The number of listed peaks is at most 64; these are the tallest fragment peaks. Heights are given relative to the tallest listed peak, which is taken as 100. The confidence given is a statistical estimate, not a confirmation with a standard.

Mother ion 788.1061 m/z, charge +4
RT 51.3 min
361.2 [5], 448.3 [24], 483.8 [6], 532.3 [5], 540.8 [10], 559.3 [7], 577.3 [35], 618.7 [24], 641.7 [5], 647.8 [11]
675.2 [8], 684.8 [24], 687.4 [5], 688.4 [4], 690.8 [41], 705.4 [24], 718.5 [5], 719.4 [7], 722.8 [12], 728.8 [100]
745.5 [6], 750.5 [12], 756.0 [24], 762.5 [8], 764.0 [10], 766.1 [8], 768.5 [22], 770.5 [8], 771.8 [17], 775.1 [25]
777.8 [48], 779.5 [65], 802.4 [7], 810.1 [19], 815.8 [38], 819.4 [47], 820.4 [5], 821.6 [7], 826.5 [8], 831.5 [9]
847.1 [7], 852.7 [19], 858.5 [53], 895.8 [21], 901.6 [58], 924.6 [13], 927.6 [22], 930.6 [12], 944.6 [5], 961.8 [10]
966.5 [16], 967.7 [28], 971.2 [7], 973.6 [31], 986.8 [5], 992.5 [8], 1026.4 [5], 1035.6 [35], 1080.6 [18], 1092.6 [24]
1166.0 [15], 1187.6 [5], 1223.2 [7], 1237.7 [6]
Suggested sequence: (+229.16)-WGLSSLSHNHSSESDSENFNQESEGR
Probability: 0.99
Modifications: a TMT 6/10/11-plex tag on the N-terminus
Intensity explained: 58%
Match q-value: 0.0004
Assigned peaks:
361.2 [5] "y_3", 448.3 [24] "y_4", 483.8 [6] "y_8++", 532.3 [5] "none", 540.8 [10] "y_9++", 559.3 [7] "y_5-H2O", 577.3 [35] "y_5", 618.7 [24] "b_15+++", 641.7 [5] "none", 647.8 [11] "none"
675.2 [8] "b_10++", 684.8 [24] "none", 687.4 [5] "y_6-H2O", 688.4 [4] "none", 690.8 [41] "b_17+++", 705.4 [24] "y_6", 718.5 [5] "b_11++", 719.4 [7] "none", 722.8 [12] "none", 728.8 [100] "b_18+++"
745.5 [6] "none", 750.5 [12] "none", 756.0 [24] "none", 762.5 [8] "none", 764.0 [10] "none", 766.1 [8] "none", 768.5 [22] "none", 770.5 [8] "none", 771.8 [17] "none", 775.1 [25] "none"
777.8 [48] "b_19+++", 779.5 [65] "none", 802.4 [7] "y_7-NH3", 810.1 [19] "none", 815.8 [38] "b_20+++", 819.4 [47] "y_7", 820.4 [5] "y_7 13C", 821.6 [7] "none", 826.5 [8] "none", 831.5 [9] "none"
847.1 [7] "none", 852.7 [19] "none", 858.5 [53] "none", 895.8 [21] "none", 901.6 [58] "y_16++", 924.6 [13] "none", 927.6 [22] "b_15++", 930.6 [12] "b_23+++", 944.6 [5] "none", 961.8 [10] "none"
966.5 [16] "y_8", 967.7 [28] "none", 971.2 [7] "b_16++", 973.6 [31] "b_24+++", 986.8 [5] "none", 992.5 [8] "b_25+++", 1026.4 [5] "none", 1035.6 [35] "b_17++", 1080.6 [18] "y_9", 1092.6 [24] "b_18++"
1166.0 [15] "b_19++", 1187.6 [5] "none", 1223.2 [7] "b_20++", 1237.7 [6] "none"

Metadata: The sample comes from Homo sapiens. Digest: trypsin. Fragmentation: CID; instrument: Orbitrap Fusion Lumos. Expect fragment mass errors of up to 0.5 m/z.